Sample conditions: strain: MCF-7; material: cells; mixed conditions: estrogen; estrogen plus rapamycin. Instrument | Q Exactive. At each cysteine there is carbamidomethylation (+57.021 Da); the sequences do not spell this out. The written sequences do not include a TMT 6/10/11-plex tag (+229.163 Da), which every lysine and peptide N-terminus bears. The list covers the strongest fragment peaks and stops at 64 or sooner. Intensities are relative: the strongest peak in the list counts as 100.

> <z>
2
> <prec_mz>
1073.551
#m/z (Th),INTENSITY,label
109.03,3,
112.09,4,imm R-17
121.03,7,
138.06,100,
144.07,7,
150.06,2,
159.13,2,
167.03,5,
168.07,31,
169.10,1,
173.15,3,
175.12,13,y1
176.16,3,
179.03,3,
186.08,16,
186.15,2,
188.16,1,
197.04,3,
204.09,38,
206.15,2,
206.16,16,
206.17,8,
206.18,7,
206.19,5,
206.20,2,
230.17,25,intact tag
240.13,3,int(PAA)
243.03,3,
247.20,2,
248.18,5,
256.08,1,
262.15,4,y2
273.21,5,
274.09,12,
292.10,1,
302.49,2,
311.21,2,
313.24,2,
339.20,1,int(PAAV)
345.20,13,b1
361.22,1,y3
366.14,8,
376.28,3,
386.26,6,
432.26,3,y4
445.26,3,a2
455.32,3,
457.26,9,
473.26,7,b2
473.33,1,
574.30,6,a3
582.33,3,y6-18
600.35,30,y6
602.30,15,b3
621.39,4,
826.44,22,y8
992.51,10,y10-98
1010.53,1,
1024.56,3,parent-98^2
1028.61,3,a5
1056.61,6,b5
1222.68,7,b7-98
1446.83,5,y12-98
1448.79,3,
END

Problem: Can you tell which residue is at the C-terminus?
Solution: It is arginine (R).

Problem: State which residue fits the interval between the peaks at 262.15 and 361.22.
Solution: Peak-to-peak difference 99.07; matches valine (V), residue mass 99.07.

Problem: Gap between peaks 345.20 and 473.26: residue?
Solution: Gap: 128.06 | Match: glutamine (Q) | Residue mass: 128.06

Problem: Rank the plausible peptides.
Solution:
#1 DQEPKPS[Phospho]PEPAAVSR, 99%

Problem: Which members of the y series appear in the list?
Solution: y1, y2, y3, y4, y6 and y8.

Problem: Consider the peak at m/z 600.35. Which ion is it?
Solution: m/z 600.35 is y6: the last 6 residues (PAAVSR), charge 1+.

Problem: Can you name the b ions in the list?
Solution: b1, b2, b3 and b5.

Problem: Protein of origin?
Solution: Zinc finger protein 703 (ZNF703, Q9H7S9), residues 246 to 260.